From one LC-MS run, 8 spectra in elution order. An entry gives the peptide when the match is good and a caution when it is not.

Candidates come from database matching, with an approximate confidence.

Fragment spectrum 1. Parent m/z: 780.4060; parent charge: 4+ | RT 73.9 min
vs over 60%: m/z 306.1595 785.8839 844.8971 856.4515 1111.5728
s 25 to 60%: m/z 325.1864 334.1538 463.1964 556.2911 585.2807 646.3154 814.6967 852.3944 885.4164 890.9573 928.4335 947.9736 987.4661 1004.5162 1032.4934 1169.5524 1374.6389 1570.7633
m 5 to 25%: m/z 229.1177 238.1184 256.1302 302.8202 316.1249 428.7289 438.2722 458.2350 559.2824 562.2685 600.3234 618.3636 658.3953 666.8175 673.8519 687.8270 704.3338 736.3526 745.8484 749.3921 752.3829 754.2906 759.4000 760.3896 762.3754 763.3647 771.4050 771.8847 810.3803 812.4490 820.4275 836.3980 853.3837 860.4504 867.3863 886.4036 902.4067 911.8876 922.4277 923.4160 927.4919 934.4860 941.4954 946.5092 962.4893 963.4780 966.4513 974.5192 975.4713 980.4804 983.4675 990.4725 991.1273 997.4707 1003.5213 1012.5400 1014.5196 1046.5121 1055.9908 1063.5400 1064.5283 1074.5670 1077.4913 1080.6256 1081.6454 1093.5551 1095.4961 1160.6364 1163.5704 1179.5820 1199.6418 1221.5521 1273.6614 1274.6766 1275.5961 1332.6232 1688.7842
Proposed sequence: IYDPNHSRYEVPVPLNIPSAPLSTPEGR - 99%
Intensity explained: 36%
Backbone bonds with an ion: 14 of 27
Source protein: Sucrase-isomaltase, intestinal (Mgam, A0A571BF69)
Interpreted peaks: internal PSA-H2O (238.1184), internal PSA (256.1302), internal PLN (325.1864), y8(2+) (428.7289), internal PLNI (438.2722), y4 (458.2350), y11(2+) (556.2911), y5 (559.2824), y6 (646.3154), b11(2+) (687.8270), b12(2+) (736.3526), y7 (759.4000), b13(2+) (785.8839), y8 (856.4515), b15(2+) (890.9573), y9 (927.4919), b16(2+) (947.9736), b8 (983.4675), b17(2+) (1004.5162), y10 (1014.5196), y11-H2O (1093.5551), y11 (1111.5728), b11 (1374.6389), b13 (1570.7633)
Probable co-eluting peptide: FWEVISDEHGIDPTGTYHGDSDLQLER, charge 4, m/z 779.86; its peaks: b2 (334.1538), b3 (463.1964), b4 (562.2685), y7 (860.4504), y8 (975.4713), y9 (1032.4934), y10 (1169.5524), y11 (1332.6232), y15 (1688.7842)

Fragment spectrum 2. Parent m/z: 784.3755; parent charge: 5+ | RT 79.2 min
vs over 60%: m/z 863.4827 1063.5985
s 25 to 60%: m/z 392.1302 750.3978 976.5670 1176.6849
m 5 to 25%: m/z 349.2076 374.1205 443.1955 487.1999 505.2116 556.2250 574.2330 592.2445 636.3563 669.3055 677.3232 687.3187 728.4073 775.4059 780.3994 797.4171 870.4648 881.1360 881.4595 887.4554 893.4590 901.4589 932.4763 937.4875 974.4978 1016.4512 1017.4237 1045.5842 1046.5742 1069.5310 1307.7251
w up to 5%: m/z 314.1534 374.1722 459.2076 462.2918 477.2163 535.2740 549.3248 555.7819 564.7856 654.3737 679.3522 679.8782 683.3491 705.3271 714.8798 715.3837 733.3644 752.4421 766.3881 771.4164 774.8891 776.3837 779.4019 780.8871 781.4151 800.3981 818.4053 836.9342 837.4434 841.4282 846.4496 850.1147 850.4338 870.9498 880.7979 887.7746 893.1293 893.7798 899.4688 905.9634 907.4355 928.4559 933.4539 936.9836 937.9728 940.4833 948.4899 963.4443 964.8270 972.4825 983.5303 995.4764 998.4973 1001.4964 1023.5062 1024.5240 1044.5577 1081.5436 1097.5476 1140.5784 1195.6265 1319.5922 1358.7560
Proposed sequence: ISSIQATTAAGSGHPTSC(+57.02)C(+57.02)SAAEIMAVLFFHTM(+15.99)RYK - 55%; alternatively other - 45%
Interpreted peaks: y10(2+) (679.3522), y11(2+) (714.8798), y11(2+) iso1 (715.3837), y12(2+) (780.3994), y13(2+) (836.9342), y13(2+) iso1 (837.4434), y14(2+) (901.4589), y15-NH3(2+) (928.4559), y15(2+) (936.9836), y15(2+) iso1 (937.4875), y16(2+) (972.4825), b11-H2O (983.5303), y7 (998.4973)

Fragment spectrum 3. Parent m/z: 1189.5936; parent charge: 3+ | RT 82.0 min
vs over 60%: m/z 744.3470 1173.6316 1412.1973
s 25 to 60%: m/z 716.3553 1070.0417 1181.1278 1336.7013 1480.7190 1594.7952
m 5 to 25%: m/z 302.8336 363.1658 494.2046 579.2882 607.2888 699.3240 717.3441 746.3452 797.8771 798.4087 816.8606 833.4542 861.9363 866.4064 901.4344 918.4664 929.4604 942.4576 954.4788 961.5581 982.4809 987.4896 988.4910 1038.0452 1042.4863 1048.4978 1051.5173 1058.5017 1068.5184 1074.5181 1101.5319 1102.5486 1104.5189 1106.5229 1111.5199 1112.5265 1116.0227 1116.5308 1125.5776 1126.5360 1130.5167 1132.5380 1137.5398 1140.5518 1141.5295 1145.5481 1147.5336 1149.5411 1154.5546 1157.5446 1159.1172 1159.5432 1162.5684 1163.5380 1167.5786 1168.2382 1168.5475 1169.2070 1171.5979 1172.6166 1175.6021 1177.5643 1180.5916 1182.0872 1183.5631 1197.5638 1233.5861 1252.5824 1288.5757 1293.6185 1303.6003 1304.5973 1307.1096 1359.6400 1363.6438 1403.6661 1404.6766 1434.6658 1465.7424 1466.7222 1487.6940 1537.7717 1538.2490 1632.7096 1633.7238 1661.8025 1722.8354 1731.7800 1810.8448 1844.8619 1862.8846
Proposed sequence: FSQMLHPIFEEASDVIKEEYPDKNQVVFAR - 99%
Intensity explained: 46%
Backbone bonds with an ion: 16 of 29
Source protein: Endoplasmic reticulum resident protein 44 (Erp44, Q9D1Q6)
Interpreted peaks: b3 (363.1658), b4 (494.2046), b5 (607.2888), a6 (716.3553), b6 (744.3470), b14(2+) (816.8606), y7 (833.4542), y14(2+) (861.9363), b15(2+) (866.4064), b8 (954.4788), y8 (961.5581), b18(2+) (1051.5173), b19(2+) (1116.0227), b19(2+) iso1 (1116.5308), y10 (1173.6316), b20(2+) (1197.5638), b22(2+) (1303.6003), y11 (1336.7013), b11 (1359.6400), y24(2+) (1412.1973), y12 (1465.7424), y25(2+) (1480.7190), b26(2+) (1538.2490), y13 (1594.7952), b14 (1632.7096), b14 iso1 (1633.7238), b15 (1731.7800), b16 (1844.8619)

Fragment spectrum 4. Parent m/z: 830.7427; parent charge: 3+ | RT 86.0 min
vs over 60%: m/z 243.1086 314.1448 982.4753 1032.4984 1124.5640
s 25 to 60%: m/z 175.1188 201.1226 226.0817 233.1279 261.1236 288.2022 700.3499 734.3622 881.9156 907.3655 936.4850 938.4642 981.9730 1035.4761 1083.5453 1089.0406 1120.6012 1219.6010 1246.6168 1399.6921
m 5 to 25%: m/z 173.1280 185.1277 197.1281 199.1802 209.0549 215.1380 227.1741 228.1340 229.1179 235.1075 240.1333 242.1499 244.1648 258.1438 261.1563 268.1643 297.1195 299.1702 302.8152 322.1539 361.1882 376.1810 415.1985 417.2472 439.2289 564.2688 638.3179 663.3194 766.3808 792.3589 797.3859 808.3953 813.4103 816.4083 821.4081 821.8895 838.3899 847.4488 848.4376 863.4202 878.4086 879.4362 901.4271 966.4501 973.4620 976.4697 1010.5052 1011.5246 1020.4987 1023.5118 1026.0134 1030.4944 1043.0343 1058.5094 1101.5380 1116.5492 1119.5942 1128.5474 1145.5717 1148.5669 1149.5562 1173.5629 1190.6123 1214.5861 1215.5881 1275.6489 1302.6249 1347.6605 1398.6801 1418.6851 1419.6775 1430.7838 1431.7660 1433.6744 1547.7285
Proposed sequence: NQALTSLSQEAQALKDEMDELR - 99%
Intensity explained: 43%
Backbone bonds with an ion: 19 of 21
Source protein: Protein Hook homolog 2 (Hook2, Q7TMK6)
Interpreted peaks: y1 (175.1188), b2-NH3 (226.0817), b2 (243.1086), y2 (288.2022), b3-NH3 (297.1195), b3 (314.1448), y3 (417.2472), y5 (663.3194), y6 (792.3589), y14(2+) (838.3899), y15(2+) (881.9156), y7 (907.3655), y16(2+) (938.4642), y17-NH3(2+) (973.4620), y17(2+) (981.9730), y17(2+) iso1 (982.4753), y18-H2O(2+) (1023.5118), y18(2+) (1032.4984), y8 (1035.4761), y19(2+) (1089.0406), y20(2+) (1124.5640), y9 (1148.5669), b21-H2O(2+) (1149.5562), y10 (1219.6010), y11 (1347.6605), y12 (1418.6851), y12 iso1 (1419.6775), y13 (1547.7285)
Probable co-eluting peptide: EVWYFGLQYVDNK, charge 2, m/z 830.91; its peaks: b2 (229.1179), y2 (261.1563), y3 (376.1810), b3 (415.1985), y5 (638.3179), y9 (1083.5453), y10 (1246.6168)

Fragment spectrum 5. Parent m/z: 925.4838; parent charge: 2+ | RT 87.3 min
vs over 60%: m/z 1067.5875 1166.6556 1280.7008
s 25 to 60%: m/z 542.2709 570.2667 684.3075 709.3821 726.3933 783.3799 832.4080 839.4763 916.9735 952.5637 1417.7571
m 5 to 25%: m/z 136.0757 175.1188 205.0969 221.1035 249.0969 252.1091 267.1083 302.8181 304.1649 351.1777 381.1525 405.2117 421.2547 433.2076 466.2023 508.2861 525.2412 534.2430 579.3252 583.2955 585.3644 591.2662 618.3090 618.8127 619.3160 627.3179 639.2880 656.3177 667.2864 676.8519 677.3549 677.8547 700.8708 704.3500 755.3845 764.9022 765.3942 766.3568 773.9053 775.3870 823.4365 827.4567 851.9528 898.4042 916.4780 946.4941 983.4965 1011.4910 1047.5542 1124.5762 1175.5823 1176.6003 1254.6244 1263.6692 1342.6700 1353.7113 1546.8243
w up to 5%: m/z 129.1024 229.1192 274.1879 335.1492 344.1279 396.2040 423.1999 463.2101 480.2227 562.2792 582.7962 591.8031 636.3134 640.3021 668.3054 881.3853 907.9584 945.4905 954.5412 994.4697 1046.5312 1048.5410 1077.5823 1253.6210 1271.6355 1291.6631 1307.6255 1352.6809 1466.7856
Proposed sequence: FGVEHNVDIIFASFVR - 99%
Intensity explained: 78%
Backbone bonds with an ion: 15 of 15
Source protein: Pyruvate kinase (Pklr, G3X925)
Interpreted peaks: y1 (175.1188), b2 (205.0969), internal VE (229.1192), internal EH-H2O (249.0969), internal HN (252.1091), internal EH (267.1083), y2 (274.1879), b3 (304.1649), internal HNV (351.1777), internal EHN (381.1525), a4 (405.2117), y3 (421.2547), internal GVEH (423.1999), b4 (433.2076), internal HNVD (466.2023), internal VEHN (480.2227), y4 (508.2861), a5 (542.2709), b5 (570.2667), y5 (579.3252), b11-H2O(2+) (627.3179), a6 (656.3177), b6-NH3 (667.2864), b6 (684.3075), y12-NH3(2+) (700.8708), y12(2+) (709.3821), y6 (726.3933), a7 (755.3845), y13-H2O(2+) (764.9022), y13-NH3(2+) (765.3942), b7-NH3 (766.3568), y13(2+) (773.9053), b7 (783.3799), y14(2+) (823.4365), y7 (839.4763), y15(2+) (851.9528), b8-NH3 (881.3853), b8 (898.4042), precursor-H2O(2+) (916.4780), precursor-NH3(2+) (916.9735), y8 (952.5637), a9 (983.4965), b9-NH3 (994.4697), b9 (1011.4910), y9 (1067.5875), b10 (1124.5762), y10 (1166.6556), b11-H2O (1253.6210), b11-NH3 (1254.6244), y11-NH3 (1263.6692), b11 (1271.6355), y11 (1280.7008), b12 (1342.6700), y12 (1417.7571)
Probable co-eluting peptide: IVGC(+57.02)THITAQTAVLMETLGALGAQC(+57.02)R, charge 3, m/z 924.47; its peaks: y2 (335.1492), y3 (463.2101), y4 (534.2430), y5 (591.2662), y6 (704.3500), y7 (775.3870), y8 (832.4080), y9 (945.4905), y11 (1175.5823)

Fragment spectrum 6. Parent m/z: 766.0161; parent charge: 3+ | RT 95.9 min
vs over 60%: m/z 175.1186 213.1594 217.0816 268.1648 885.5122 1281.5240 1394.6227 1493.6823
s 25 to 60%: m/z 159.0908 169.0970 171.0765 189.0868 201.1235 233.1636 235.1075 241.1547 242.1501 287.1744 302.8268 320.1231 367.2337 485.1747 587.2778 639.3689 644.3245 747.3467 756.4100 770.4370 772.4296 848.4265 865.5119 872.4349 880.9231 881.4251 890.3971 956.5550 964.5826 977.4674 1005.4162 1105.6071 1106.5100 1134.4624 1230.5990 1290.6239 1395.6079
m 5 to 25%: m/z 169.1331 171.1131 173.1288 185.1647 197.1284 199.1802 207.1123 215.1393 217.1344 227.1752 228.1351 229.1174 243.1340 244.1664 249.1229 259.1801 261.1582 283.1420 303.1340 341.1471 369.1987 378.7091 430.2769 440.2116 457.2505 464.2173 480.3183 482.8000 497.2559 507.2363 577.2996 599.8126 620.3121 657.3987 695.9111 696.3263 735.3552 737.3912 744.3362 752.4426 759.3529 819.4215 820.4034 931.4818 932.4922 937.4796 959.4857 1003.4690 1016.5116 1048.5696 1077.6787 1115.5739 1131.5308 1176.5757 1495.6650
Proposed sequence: TDFGDPAVVLFEDMDFQGHR - 99%
Intensity explained: 30%
Backbone bonds with an ion: 13 of 19
Source protein: Crystallin beta-gamma domain containing 2 (Crybg2, A0A2I3BQG2)
Interpreted peaks: y1 (175.1186), a2 (189.0868), b2 (217.0816), internal PAV (268.1648), internal DFG (320.1231), internal GDPA (341.1471), internal PAVV (367.2337), y3 (369.1987), internal PAVVL (480.3183), y4 (497.2559), y5 (644.3245), y12(2+) (747.3467), y6 (759.3529), y15(2+) (880.9231), y15(2+) iso1 (881.4251), y7 (890.3971), y8 (1005.4162), y9 (1134.4624), y10 (1281.5240), y11 (1394.6227), y12 (1493.6823)

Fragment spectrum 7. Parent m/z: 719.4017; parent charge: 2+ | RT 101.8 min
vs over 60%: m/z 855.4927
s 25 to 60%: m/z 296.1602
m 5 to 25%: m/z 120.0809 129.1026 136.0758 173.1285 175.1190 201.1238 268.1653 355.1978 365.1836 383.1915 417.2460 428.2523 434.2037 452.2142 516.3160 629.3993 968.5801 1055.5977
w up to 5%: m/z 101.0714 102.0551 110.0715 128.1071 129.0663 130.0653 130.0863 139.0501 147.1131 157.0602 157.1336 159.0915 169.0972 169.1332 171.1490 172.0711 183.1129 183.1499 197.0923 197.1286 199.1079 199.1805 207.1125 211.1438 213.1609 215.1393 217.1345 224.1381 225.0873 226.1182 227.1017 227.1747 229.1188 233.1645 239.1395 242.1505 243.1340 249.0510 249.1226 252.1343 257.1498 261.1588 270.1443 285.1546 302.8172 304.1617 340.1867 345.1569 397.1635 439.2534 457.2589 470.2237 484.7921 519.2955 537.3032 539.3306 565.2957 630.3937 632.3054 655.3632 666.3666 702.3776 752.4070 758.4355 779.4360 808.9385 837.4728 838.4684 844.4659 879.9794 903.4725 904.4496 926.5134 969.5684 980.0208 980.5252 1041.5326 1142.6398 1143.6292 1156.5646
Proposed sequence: (-17.03)-QALSSLPEIVLER - 99%
Intensity explained: 63%
Backbone bonds with an ion: 10 of 12
Source protein: NACHT, LRR and PYD domains-containing protein 6 (Nlrp6, Q91WS2)
Interpreted peaks: Q immonium (101.0714), E immonium (102.0551), internal LS-CO (173.1285), y1 (175.1190), internal LS-H2O (183.1129), internal LP-CO (183.1499), internal PE-CO (199.1079), internal LS (201.1238), internal LP (211.1438), internal IV (213.1609), internal EI-CO (215.1393), internal PE (227.1017), internal EI (243.1340), a3 (268.1653), b3 (296.1602), y2 (304.1617), internal LPE (340.1867), a4 (355.1978), b4-H2O (365.1836), b4 (383.1915), y3 (417.2460), y7(2+) (428.2523), internal PEIV (439.2534), b5-H2O (452.2142), b5 (470.2237), y8(2+) (484.7921), y4 (516.3160), b6-H2O (565.2957), y5 (629.3993), y6 (758.4355), y7-NH3 (838.4684), y7 (855.4927), y8 (968.5801), y10 (1142.6398)

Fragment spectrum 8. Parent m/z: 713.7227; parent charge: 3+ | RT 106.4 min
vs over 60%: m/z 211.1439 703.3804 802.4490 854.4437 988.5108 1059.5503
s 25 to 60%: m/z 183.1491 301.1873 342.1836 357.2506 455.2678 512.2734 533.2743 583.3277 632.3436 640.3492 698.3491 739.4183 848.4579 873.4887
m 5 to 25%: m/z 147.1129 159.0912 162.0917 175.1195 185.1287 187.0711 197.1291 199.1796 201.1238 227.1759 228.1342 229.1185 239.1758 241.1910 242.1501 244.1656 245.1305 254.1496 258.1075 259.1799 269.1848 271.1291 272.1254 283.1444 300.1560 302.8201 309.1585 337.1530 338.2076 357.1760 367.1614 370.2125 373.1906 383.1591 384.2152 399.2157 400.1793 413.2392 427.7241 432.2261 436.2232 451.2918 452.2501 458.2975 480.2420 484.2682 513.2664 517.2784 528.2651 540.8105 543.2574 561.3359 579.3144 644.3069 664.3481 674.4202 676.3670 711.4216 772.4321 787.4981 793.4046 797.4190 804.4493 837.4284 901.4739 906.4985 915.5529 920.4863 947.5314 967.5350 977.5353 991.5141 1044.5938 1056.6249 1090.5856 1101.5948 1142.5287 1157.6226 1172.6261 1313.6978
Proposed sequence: AVQHFYNIKLEGKVPMHK - 45%; alternatively other - 55%
Interpreted peaks: y1 (147.1129), b5-H2O(2+) (283.1444), y6(2+) (370.2125), b4 (436.2232), y4 (512.2734), y6 (739.4183), b15-NH3(2+) (854.4437), b17-NH3(2+) (988.5108), b9 (1101.5948)

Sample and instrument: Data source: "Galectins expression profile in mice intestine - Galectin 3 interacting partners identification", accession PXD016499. Source species: Mus musculus. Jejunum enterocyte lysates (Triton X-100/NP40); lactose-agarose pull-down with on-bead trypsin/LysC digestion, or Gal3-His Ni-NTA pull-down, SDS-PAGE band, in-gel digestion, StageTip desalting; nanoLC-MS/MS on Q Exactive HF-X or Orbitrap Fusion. Sample conditions: strain: C57BL/6; material: jejunum enterocytes. The protein sample was treated with trypsin for digestion. The technique used to fragment the peptides was HCD.